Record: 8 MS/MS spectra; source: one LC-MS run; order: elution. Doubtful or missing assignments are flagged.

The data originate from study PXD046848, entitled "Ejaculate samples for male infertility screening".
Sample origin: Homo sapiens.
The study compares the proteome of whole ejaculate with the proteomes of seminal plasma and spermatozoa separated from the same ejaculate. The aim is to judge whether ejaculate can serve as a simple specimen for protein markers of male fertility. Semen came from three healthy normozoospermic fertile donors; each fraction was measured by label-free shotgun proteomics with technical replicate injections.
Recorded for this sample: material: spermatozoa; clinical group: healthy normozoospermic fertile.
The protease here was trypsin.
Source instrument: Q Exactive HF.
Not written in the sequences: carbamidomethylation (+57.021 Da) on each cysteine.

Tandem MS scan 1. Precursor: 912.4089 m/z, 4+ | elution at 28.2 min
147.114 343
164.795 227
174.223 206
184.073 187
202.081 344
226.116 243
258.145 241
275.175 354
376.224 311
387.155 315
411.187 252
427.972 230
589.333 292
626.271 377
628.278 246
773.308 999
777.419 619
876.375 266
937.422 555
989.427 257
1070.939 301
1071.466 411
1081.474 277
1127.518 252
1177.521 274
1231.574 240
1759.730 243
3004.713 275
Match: CIHSGAM(+15.99)PQN(+0.98)YQDSLGHEVIVNNQCSTNSLQK (0.40); else CIHSGAM(+15.99)PQNYQ(+0.98)DSLGHEVIVNNQCSTNSLQK (0.10); else CIHSGAM(+15.99)PQNYQDSLGHEVIVNN(+0.98)QCSTNSLQK (0.10); else CIHSGAM(+15.99)PQNYQDSLGHEVIVN(+0.98)NQCSTNSLQK (0.10)
Labelled peaks under the best match: [(773.31, "b7"), (777.42, "y7"), (1071.47, "b19^2+"), (626.27, "b6"), (275.18, "y2"), (147.11, "y1"), (387.16, "b7^2+"), (589.33, "y5"), (1177.52, "b21^2+"), (411.19, "b3"), (1759.73, "b16-NH3"), (258.15, "y2-NH3")]

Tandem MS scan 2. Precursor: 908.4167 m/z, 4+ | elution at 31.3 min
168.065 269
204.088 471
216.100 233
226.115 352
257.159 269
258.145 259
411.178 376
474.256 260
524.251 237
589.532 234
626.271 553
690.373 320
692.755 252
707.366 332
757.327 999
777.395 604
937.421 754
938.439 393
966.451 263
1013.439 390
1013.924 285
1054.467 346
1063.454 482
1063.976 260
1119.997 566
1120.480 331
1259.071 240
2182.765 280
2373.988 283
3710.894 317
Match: CIHSGAMPQN(+0.98)YQDSLGHEVIVNNQCSTNSLQK (0.55); else CIHSGAMPQNYQ(+0.98)DSLGHEVIVNNQCSTNSLQK (0.15); else CIHSGAMPQ(+0.98)NYQDSLGHEVIVNNQCSTNSLQK (0.15)
The doubt is over which residue is modified.
Labelled peaks under the best match: [(757.33, "b7"), (777.40, "y7"), (1120.00, "b20^2+"), (626.27, "b6"), (1063.45, "b19^2+"), (411.18, "b3"), (1054.47, "b19-H2O^2+"), (690.37, "y6"), (1013.92, "b18^2+"), (257.16, "y2-H2O"), (258.15, "y2-NH3"), (1259.07, "y22-NH3^2+"), (524.25, "y9-H2O^2+")]

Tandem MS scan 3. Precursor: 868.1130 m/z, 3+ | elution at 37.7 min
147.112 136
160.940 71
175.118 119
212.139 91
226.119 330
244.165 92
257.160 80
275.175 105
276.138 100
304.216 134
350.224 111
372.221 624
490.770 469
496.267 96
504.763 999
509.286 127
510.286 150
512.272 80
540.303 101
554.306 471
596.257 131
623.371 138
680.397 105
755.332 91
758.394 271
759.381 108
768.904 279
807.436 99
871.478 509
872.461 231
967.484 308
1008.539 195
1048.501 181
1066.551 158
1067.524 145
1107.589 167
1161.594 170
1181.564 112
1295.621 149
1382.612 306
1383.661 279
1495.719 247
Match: KLQCVD(+14.02)LHVISNDVCAQVHPQK (0.65); else K(+14.02)LQCVDLHVISNDVCAQVHPQK (0.20)
The doubt is over which residue is modified.
Labelled peaks under the best match: [(504.76, "b8^2+"), (372.22, "y3"), (871.48, "b7"), (554.31, "b9^2+"), (226.12, "internal PQ"), (967.48, "y8"), (768.90, "b13^2+"), (758.39, "b6"), (1495.72, "y13"), (1008.54, "b8"), (1107.59, "b9"), (1066.55, "y9"), (1295.62, "y11"), (147.11, "y1"), (509.29, "y4"), (1181.56, "y10"), (275.18, "y2"), (807.44, "y7"), (257.16, "y2-H2O"), (512.27, "b4-H2O")]

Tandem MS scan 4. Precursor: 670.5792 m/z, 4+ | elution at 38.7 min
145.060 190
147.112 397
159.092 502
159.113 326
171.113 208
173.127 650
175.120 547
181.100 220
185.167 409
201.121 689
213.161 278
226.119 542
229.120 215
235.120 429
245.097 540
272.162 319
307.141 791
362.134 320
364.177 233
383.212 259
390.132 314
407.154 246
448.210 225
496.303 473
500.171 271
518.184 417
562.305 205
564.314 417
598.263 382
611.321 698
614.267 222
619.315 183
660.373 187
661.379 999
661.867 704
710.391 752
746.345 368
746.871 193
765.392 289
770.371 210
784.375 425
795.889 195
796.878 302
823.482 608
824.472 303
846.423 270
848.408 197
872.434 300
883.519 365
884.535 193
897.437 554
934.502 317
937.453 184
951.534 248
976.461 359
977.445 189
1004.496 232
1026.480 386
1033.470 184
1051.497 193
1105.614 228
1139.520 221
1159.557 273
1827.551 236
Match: GSVEFRN(+0.98)GQLVVDNHEISVYQCK (0.50); else GSVEFRNGQLVVDNHEISVYQCK selected as M+1 (0.35)
The 1 Da shift has two readings: isotope or deamidation.
Labelled peaks under the best match: [(307.14, "y2"), (897.44, "y7"), (226.12, "b3-H2O"), (784.38, "y6"), (147.11, "y1"), (1026.48, "y8"), (598.26, "y4"), (746.35, "y12^2+"), (976.46, "b9"), (795.89, "y13^2+"), (145.06, "b2")]

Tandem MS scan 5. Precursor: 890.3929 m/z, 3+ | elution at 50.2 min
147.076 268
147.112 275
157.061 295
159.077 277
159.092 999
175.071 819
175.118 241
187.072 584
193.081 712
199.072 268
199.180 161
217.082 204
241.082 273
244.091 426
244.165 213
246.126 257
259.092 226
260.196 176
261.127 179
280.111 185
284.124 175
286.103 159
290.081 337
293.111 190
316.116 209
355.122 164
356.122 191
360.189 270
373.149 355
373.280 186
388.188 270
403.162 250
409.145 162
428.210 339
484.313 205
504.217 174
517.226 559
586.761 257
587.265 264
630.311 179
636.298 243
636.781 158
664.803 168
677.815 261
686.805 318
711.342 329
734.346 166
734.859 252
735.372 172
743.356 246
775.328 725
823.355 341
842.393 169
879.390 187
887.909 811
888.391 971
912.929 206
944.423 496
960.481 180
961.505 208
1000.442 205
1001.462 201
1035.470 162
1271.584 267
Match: KSEM(+15.99)PADPYHVTICEIWGEESSS selected as M+1 (0.90)
Calculated mass: 2667.1469 Da | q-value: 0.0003 | Residues whose order the peaks leave open: K1-D7, P8-H10, W17-E20
Labelled peaks: [(159.09, "immonium W"), (175.07, "y2-H2O"), (887.91, "b15^2+"), (775.33, "b7"), (193.08, "y2"), (944.42, "b16^2+"), (373.15, "internal WGE"), (823.36, "b14^2+"), (686.81, "b12^2+"), (1271.58, "b11"), (587.27, "b10^2+ isotope"), (677.82, "b12-H2O^2+"), (586.76, "b10^2+"), (403.16, "internal ICE"), (743.36, "b13^2+"), (636.30, "b11^2+"), (316.12, "internal GEE"), (879.39, "b15-NH3^2+"), (280.11, "y3"), (284.12, "internal PAD"), (734.35, "b13-H2O^2+")]

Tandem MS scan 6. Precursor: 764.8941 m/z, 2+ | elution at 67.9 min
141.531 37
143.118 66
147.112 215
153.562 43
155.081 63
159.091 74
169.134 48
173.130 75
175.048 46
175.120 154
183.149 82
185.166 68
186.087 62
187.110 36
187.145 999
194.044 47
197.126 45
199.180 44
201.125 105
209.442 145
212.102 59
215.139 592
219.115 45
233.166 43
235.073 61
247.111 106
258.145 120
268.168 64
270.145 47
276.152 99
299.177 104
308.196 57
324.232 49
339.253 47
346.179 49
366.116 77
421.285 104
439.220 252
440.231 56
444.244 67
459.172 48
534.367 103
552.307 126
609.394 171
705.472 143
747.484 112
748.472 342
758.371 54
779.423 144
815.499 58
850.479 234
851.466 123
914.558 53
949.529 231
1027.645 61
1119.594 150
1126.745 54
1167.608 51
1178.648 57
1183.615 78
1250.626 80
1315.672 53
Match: TLMSM(+15.99)VANLLYEK (0.90); else TLM(+15.99)SMVANLLYEK (0.05)
The doubt is over which residue is modified.
Calculated mass: 1527.7677 Da | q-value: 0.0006 | Residues whose order the peaks leave open: T1-L2, S4-M5, N8-L9
Labelled peaks under the best match: [(187.15, "a2"), (215.14, "b2"), (439.22, "y3"), (850.48, "y7"), (949.53, "y8"), (147.11, "y1"), (779.42, "y6"), (552.31, "y4"), (258.15, "y2-H2O"), (247.11, "internal M(+15.99)V"), (276.15, "y2"), (1183.62, "y10"), (366.12, "internal MSM(+15.99)"), (186.09, "internal AN"), (235.07, "internal SM(+15.99)"), (346.18, "b3"), (197.13, "b2-H2O"), (219.12, "internal M(+15.99)V-CO")]

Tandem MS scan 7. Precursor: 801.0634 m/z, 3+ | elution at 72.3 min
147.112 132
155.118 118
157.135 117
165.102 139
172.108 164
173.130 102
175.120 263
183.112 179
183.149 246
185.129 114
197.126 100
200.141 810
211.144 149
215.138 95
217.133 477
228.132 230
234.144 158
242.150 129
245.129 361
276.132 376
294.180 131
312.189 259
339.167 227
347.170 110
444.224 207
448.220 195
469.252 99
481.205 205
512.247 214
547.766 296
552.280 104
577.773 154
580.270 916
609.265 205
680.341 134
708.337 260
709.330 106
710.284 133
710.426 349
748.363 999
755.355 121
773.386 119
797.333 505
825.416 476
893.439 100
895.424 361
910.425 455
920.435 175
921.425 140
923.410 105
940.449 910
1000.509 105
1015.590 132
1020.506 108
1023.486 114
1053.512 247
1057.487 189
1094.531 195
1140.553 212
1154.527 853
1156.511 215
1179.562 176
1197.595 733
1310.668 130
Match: NLPITPGYSGFVPFLSCQGMSK selected as M+1 (0.90)
Calculated mass: 2399.1654 Da | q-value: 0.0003 | Residues whose order the peaks leave open: N1-L2, P3-G10, F11-V12, C17-M20
Labelled peaks: [(1154.53, "y10"), (200.14, "a2"), (797.33, "y7"), (910.43, "y8"), (312.19, "internal PIT"), (228.13, "b2"), (609.27, "internal PGYSGF"), (1057.49, "y9"), (234.14, "y2"), (577.77, "y10^2+"), (710.28, "y6"), (147.11, "y1"), (294.18, "internal PIT-H2O"), (347.17, "y3-H2O"), (1000.51, "b10")]

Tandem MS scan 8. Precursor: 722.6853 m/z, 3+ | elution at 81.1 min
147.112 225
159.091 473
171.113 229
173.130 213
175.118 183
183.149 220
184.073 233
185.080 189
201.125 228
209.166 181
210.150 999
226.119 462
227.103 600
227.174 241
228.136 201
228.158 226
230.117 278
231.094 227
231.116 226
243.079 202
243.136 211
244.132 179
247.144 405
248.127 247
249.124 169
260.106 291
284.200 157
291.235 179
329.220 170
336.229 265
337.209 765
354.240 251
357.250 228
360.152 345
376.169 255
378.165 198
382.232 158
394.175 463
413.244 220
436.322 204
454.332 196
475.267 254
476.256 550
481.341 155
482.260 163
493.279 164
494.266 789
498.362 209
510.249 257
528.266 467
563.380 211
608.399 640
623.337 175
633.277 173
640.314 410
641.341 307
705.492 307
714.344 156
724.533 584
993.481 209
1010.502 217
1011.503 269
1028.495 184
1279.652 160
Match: IGLEDIWNSLSSVFTEMQP (0.90)
Calculated mass: 2165.0351 Da | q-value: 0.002 | Residues whose order the peaks leave open: I1-G2, W7-S9, L10-M17, Q18-P19
Labelled peaks: [(227.10, "y2-NH3"), (159.09, "immonium W"), (528.27, "b5"), (226.12, "y2-H2O"), (641.34, "b6"), (1011.50, "b9-H2O isotope"), (510.25, "b5-H2O"), (171.11, "b2"), (413.24, "b4"), (1010.50, "b9-H2O"), (1028.50, "b9"), (244.13, "y2"), (623.34, "b6-H2O"), (284.20, "b3")]